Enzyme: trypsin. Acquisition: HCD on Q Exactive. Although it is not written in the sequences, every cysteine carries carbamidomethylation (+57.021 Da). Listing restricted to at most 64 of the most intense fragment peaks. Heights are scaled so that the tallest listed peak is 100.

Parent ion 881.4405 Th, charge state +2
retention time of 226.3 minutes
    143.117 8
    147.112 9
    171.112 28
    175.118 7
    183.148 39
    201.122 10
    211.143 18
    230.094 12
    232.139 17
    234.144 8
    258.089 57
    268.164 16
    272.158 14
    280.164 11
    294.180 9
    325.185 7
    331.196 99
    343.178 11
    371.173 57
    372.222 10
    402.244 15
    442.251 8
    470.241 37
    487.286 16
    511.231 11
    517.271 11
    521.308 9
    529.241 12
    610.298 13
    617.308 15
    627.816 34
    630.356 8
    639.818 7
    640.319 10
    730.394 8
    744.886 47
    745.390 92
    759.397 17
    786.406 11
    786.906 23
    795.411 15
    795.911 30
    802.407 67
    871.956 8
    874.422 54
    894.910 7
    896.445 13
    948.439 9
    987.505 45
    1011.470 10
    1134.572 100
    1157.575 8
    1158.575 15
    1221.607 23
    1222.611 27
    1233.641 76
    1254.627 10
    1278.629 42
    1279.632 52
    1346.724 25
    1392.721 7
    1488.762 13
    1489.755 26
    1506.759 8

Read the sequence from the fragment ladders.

Precursor m/z = 881.4405, charge = 2+, neutral mass = 1760.866 Da.

The y series is read from the C-terminus and starts from water plus a proton (19.018):
y1 175.118: +156.100 = R
y2 232.139: +57.021 = G
y4 402.244: +170.105 = a gap that may be A + V, or G + L/I (this step gives no order)
y5 517.271: +115.027 = D
y6 630.356: +113.085 = L/I
y7 759.397: +129.041 = E
y8 874.422: +115.025 = D
y9 987.505: +113.083 = L/I
y10 1134.572: +147.067 = F
y11 1233.641: +99.069 = V
y12 1346.724: +113.083 = L/I
y13 1506.759: +160.035 = C(+57.02)
Delta (MH+ - last y): 255.11 = an unread stretch

What the steps support is [gap 255.11]CLVFLDELD[gap 170.105]GR; they leave the rest open. Read L as L or I.

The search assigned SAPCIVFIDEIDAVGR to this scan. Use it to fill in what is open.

SAP weighs 255.122, for the gap of 255.11.
AV weighs 170.106, for the gap of 170.105.
The whole peptide comes to 1760.877 Da, against 1760.866 measured.

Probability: 95%
Fragment matches: y1 (175.118), y2 (232.139), PCI internal (371.173), y4 (402.244), PCIV internal (470.241), b5-H2O (511.231), y5 (517.271), b5 (529.241), b6-H2O (610.298), PCIVF internal (617.308), y6 (630.356), PCIVFI internal (730.394), y7 (759.397), y14 2+ (802.407), y8 (874.422), y9 (987.505), y10 (1134.572), y11 (1233.641), y12 (1346.724), y13 (1506.759)